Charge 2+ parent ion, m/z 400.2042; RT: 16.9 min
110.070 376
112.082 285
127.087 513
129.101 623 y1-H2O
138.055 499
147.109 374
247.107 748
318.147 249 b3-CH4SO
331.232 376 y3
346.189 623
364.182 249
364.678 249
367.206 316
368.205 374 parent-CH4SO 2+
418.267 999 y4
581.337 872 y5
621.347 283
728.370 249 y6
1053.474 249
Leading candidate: AM(ox)YSIAK
Posterior probability: 99%
Modifications: oxidation on M2
Molecular formula: C35H58N8O11S
Calculated mass: 798.3946 Da
Share of listed intensity explained: 44%
Backbone bonds with an ion: 4 of 6
Taxon: Escherichia coli
Measured neutral mass: 798.394 Da
Order taken from the database: I5-K7

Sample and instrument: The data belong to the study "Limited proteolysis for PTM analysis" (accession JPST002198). Proteins were cut into peptides with trypsin. Spectra were acquired on TripleTOF 5600.